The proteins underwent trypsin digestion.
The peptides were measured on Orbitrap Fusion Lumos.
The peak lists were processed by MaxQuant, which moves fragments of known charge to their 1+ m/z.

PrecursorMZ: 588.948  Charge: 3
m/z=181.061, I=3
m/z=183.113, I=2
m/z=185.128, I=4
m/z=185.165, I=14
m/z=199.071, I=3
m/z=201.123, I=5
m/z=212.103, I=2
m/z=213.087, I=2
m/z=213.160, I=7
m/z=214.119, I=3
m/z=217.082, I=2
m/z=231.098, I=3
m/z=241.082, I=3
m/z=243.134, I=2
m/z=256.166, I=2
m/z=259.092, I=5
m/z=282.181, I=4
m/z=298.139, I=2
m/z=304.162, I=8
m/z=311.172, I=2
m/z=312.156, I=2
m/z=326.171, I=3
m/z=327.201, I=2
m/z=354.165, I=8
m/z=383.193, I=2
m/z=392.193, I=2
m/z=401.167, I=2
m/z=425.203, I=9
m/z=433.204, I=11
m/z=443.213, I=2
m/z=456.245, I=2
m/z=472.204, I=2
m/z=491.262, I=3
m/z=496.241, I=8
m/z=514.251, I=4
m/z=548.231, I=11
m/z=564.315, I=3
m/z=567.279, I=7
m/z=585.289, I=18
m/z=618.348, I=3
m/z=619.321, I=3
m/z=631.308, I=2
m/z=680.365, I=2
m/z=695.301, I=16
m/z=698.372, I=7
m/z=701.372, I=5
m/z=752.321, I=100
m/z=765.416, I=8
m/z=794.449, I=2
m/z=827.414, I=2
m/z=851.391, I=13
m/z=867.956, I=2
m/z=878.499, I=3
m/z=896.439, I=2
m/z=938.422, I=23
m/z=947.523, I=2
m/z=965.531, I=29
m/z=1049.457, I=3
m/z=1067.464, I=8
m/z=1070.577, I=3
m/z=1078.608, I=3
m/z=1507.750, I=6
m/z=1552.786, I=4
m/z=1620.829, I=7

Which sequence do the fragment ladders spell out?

The precursor m/z of 588.948 at charge 3+ translates to a neutral mass of 1763.822 Da.

y series, reading in from the C-terminus, initial value water plus a proton (19.018):
y2 304.162: +285.144 = a gap that may be E + R, or V + W (this step gives no order)
y3 433.204: +129.042 = E
y4 548.231: +115.027 = D
y5 695.301: +147.070 = F
y6 752.321: +57.020 = G
y7 851.391: +99.070 = V
y8 938.422: +87.031 = S
y9 1067.464: +129.042 = E
Last y ion to MH+: 697.37 = residues not identified by this step

From the N-terminus, the b series, with one proton (1.007) as its origin:
b2 259.092: +258.085 = tentatively E + E
b4 443.213: +184.121 = a gap that may be A + L/I (this step gives no order)
b5 514.251: +71.038 = A
b6 585.289: +71.038 = A
b7 698.372: +113.083 = L/I
b8 827.414: +129.042 = E

Together the steps give [258.085 Da][184.121 Da]AALESVGFDE[285.144 Da], with each open stretch written as its mass. L = Leu or Ile.

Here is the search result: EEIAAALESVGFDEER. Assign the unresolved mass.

EE accounts for the 258.085 gap (calc. 258.085).
IA accounts for the 184.121 gap (calc. 184.121).
ER accounts for the 285.144 gap (calc. 285.144).
Whole peptide: calculated 1763.821 Da, measured 1763.822.

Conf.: confident
Ion assignments: 185.13: internal-IA, 199.07: internal-ES-H2O, 214.12: internal-AAA, 217.08: internal-ES, 231.10: a2, 241.08: b2-H2O, 243.13: internal-EI, 256.17: internal-IAA, 259.09: b2, 304.16: y2, 327.20: internal-IAAA, 354.17: b3-H2O, 425.20: b4-H2O, 433.20: y3, 443.21: b4, 496.24: b5-H2O, 514.25: b5, 548.23: y4, 567.28: b6-H2O, 585.29: b6, 680.37: b7-H2O, 695.30: y5, 698.37: b7, 752.32: y6, 827.41: b8, 851.39: y7, 896.44: b9-H2O, 938.42: y8, 1049.46: y9-H2O, 1067.46: y9